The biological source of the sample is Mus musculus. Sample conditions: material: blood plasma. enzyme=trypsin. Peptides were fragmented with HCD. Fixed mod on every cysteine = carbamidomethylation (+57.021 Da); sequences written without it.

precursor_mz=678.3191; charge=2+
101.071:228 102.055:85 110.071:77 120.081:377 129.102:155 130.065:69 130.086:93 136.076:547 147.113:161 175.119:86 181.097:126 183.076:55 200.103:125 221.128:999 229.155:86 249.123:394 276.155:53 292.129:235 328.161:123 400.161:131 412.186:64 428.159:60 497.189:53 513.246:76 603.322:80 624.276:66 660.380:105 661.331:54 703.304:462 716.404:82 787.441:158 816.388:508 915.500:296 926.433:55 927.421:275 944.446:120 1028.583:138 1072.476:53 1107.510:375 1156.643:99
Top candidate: TFYQIGDS(-h2o)WEK
Probability: 0.45
Other possibilities: TFYQIGD(-h2o)SWEK [0.40]
The peaks do not settle the modification site.
Protein: Fibronectin (Fn1, P11276)
Residues: 568-578
Taxon: Mus musculus
Observed mass: 1354.624 Da
Ion assignments under the best match: 221.128 a2, 136.076 immonium Y, 816.388 y7, 703.304 y6, 249.123 b2, 120.081 immonium F, 1107.510 y9, 927.421 y8-NH3, 292.129 int. YQ, 101.071 immonium Q, 147.113 y1, 129.102 y1-H2O, 944.446 y8, 130.086 y1-NH3, 102.055 immonium E, 513.246 y4-H2O, 412.186 b3, 428.159 int. GDS(-h2o)W, 926.433 y8-H2O, 276.155 y2